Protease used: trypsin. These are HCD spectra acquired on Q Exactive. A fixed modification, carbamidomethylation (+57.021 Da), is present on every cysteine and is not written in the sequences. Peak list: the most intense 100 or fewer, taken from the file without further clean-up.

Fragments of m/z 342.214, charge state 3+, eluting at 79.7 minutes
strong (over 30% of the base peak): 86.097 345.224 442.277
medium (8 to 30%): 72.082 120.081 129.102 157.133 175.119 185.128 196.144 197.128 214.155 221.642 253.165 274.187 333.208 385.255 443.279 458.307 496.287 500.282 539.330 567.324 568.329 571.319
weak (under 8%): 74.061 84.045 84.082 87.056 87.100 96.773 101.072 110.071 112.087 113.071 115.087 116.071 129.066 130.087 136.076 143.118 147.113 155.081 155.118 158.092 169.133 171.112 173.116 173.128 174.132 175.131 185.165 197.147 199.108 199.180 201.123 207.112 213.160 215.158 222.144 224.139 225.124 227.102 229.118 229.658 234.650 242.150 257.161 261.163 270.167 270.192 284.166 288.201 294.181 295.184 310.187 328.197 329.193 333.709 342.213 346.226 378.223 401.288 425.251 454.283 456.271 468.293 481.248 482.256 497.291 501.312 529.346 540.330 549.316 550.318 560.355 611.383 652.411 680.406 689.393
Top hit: LRPEALAVR (confidence 99%)
Monoisotopic mass: 1023.6189 Da; Intensity explained: 52%; Bond coverage: 7 of 8
Ion assignments: 72.082 (immonium V), 84.045 (immonium E-H2O), 86.097 (immonium L/I), 87.100 (immonium L/I 13C), 112.087 (immonium R-NH3), 143.118 (internal-AV-CO), 157.133 (internal-AL-CO), 158.092 (y1-NH3), 171.112 (internal-AV), 173.116 (y3²⁺), 175.119 (y1), 185.128 (internal-AL), 199.108 (internal-PE-CO), 227.102 (internal-PE), 229.658 (y4²⁺), 253.165 (b2-NH3), 257.161 (y2-NH3), 270.192 (b2), 274.187 (y2), 284.166 (b5²⁺), 328.197 (y3-NH3), 342.213 (prec³⁺), 345.224 (y3), 346.226 (y3 13C), 378.223 (y7²⁺), 456.271 (y8²⁺), 458.307 (y4), 468.293 (a4), 496.287 (b4), 497.291 (b4 13C), 529.346 (y5), 539.330 (a5), 540.330 (a5 13C), 549.316 (b5-H2O), 550.318 (b5-H2O 13C), 567.324 (b5), 568.329 (b5 13C), 652.411 (a6), 680.406 (b6)